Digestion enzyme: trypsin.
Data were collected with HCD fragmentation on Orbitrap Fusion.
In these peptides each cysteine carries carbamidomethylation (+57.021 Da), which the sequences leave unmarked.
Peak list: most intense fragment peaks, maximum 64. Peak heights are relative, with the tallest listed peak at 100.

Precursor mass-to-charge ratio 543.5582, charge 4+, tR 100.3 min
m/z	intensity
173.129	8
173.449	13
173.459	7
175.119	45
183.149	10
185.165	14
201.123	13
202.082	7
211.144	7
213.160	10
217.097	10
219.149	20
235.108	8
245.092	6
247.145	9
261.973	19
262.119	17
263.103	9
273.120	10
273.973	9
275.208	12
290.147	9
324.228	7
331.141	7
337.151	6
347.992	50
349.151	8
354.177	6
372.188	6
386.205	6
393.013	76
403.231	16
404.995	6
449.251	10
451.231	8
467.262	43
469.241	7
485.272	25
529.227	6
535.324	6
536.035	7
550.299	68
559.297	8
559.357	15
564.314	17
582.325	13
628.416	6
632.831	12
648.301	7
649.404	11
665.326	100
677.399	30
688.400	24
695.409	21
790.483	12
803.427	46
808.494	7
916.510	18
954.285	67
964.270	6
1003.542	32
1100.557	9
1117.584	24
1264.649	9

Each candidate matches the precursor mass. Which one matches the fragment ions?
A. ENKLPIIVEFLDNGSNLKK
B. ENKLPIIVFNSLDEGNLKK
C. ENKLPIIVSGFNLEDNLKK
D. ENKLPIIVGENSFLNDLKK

(B)
The matched b and y ions number 8 for A, 15 for B, 8 for C and 8 for D.

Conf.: secure
Peak assignments: y2 at 275.208 | y5 at 559.357 | y6 at 688.400 | y7 at 803.427 | y8 at 916.510 | y9 at 1003.542 | y10 at 1117.584 | y10(2+) at 559.297 | y11 at 1264.649 | y11(2+) at 632.831 | b3 at 372.188 | b4 at 485.272 | b5 at 582.325 | b6 at 695.409 | b7 at 808.494 | y10-17 at 1100.557 | b3-18 at 354.177 | b4-18 at 467.262 | b5-18 at 564.314 | b6-18 at 677.399 | b7-18 at 790.483 | internal LPI at 324.228 | internal FNS-18 at 331.141 | internal FNS at 349.151